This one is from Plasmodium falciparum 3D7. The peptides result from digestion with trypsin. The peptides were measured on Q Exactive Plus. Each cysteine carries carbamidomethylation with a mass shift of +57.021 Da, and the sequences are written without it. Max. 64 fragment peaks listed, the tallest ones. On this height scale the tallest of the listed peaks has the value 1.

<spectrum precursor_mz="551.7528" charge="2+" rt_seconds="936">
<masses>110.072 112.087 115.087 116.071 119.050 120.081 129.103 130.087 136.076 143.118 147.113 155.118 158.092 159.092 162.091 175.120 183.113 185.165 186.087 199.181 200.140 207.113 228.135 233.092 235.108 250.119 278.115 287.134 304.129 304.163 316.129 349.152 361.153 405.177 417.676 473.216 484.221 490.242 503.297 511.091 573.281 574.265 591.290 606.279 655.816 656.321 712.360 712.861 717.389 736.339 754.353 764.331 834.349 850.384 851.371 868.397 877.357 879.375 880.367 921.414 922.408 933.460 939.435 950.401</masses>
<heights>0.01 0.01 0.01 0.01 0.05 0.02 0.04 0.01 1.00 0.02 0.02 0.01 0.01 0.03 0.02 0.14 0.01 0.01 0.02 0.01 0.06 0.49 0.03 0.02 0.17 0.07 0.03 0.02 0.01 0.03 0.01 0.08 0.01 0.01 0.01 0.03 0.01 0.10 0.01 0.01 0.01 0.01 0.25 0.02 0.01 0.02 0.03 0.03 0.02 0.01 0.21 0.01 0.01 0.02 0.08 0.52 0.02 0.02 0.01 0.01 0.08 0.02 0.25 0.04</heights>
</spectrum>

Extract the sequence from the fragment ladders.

The precursor is at m/z 551.7528, its charge is 2+, and its neutral mass is 1101.491 Da.

y ions, from the C-terminus, starting at water plus a proton (19.018):
y1 175.120: +156.102 = R
y2 304.163: +129.043 = E
y3 490.242: +186.079 = W
y4 591.290: +101.048 = T
y5 754.353: +163.063 = Y
y6 868.397: +114.044 = N
y7 939.435: +71.038 = A
Final y -> MH+: 163.06 = Y

b-ion ladder, read starting at the N-terminus, from a single proton (1.007):
b2 235.108: +234.101 = a mass that would fit A + Y, or F + S, or H + P
b3 349.152: +114.044 = N

Assigned peptide YANYTWER, theoretical mass 1101.488 Da.

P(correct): 99%
Peak assignments:
- imm R-NH3, 112.09
- imm Y, 136.08
- y1-NH3, 158.09
- imm W, 159.09
- y1, 175.12
- internal AN, 186.09
- a2, 207.11
- b2, 235.11
- internal NY-CO, 250.12
- internal NY, 278.12
- y2-NH3, 287.13
- y2, 304.16
- internal WE, 316.13
- b3, 349.15
- y3-NH3, 473.22
- y3, 490.24
- y4-H2O, 573.28
- y4-NH3, 574.27
- y4, 591.29
- y5-H2O, 736.34
- y5, 754.35
- y6-H2O, 850.38
- y6-NH3, 851.37
- y6, 868.40
- y7-NH3, 922.41
- y7, 939.44